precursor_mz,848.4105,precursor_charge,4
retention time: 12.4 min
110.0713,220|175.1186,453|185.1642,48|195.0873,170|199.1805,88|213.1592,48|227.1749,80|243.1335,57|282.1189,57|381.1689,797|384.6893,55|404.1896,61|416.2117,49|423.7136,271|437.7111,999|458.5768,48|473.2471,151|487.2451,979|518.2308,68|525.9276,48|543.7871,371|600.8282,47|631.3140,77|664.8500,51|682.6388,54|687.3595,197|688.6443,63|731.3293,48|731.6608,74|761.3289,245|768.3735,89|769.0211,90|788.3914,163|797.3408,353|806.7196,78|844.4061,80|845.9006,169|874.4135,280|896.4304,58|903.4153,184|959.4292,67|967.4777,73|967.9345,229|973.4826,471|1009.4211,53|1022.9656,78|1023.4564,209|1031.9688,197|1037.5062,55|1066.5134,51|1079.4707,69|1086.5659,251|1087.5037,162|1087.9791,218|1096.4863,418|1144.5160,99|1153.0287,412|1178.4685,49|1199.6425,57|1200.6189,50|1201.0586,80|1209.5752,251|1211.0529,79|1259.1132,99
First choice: HGSHGGLDIVIIEQEDDSDRHLAQHLNNDR
How sure: high
Mods: none
Molecular formula: C140H220N48O51
Precursor mass error: +0.9 ppm
Share of listed intensity explained: 86%
Source protein: Semenogelin-1 (SEMG1, P04279)
Location: 428-457
Protein's organism: Homo sapiens
Residues whose order the peaks leave open: H1-G2, H4-D8, S18-D19, H21-A23, N28-D29
Assignments:
175.1186 → y1+
404.1896 → y3+
518.2308 → y4+
631.3140 → y5+
768.3735 → y6+
384.6893 → y6++
896.4304 → y7+
687.3595 → y11++
458.5768 → y11+++
788.3914 → y13++
525.9276 → y13+++
845.9006 → y14++
903.4153 → y15++
967.9345 → y16++
1031.9688 → y17++
1096.4863 → y18++
731.3293 → y18+++
1153.0287 → y19++
769.0211 → y19+++
1209.5752 → y20++
806.7196 → y20+++
1259.1132 → y21++
195.0873 → b2+
282.1189 → b3+
761.3289 → b8+
381.1689 → b8++
874.4135 → b9+
437.7111 → b9++
973.4826 → b10+
487.2451 → b10++
1086.5659 → b11+
543.7871 → b11++
1199.6425 → b12+
664.8500 → b13++
1087.5037 → b20++
959.4292 → y16-NH3++
1022.9656 → y17-H2O++
1023.4564 → y17-NH3++
1087.9791 → y18-NH3++
1144.5160 → y19-NH3++
1201.0586 → y20-NH3++
185.1642 → int(IV-CO)
199.1805 → int(II-CO)
213.1592 → int(IV)
227.1749 → int(II)
243.1335 → int(IE)
110.0713 → imm(H)
731.6608 → y18+++ 13C

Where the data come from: The specimen is from Homo sapiens. Conditions of this sample: material: seminal plasma. Dissociation method: HCD.